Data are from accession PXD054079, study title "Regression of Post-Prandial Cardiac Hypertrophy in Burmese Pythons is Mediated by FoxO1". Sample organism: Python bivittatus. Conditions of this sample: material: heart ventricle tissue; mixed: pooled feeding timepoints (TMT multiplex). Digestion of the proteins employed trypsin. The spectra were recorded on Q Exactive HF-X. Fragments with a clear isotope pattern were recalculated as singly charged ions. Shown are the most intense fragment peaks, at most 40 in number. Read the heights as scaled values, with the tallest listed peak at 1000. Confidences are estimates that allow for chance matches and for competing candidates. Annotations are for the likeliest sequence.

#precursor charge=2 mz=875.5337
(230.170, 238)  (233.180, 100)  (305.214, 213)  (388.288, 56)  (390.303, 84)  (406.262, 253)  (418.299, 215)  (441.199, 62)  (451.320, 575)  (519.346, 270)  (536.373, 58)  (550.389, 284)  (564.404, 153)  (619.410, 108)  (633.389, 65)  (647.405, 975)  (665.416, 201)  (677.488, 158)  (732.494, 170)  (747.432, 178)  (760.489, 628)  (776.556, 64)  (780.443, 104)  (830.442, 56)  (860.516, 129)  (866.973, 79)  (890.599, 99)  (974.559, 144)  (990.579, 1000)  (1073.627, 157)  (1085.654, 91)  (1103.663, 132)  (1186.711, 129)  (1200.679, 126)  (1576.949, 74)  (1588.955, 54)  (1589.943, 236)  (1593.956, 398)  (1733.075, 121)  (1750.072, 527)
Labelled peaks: 451.32 (y1), 550.39 (y2), 665.42 (y3), 780.44 (y4), 990.58 (y6), 1103.66 (y7), 406.26 (b1), 519.35 (b2), 647.41 (b3), 760.49 (b4), 1085.65 (b7), 1200.68 (b8), 619.41 (a3), 732.49 (a4), 1750.07 (precursor), 441.20 (int PLDD), 305.21 (intact tag)
Match: [+304.2071]-TLQIPLDDVK[+304.2071] (confident, 99%)
Modifications: a TMTpro tag on the N-terminus and a TMTpro tag on K10
Molecular formula: C67[13C]14H138N14[15N]4O23
Calculated monoisotopic mass: 1749.0533 Da
Precursor error: -0.3 ppm
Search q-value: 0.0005
Protein match: Large ribosomal subunit protein mL38 (MRPL38, A0A9F2R6D7)
Organism: Python bivittatus
Stretches of unproven order: P5-L6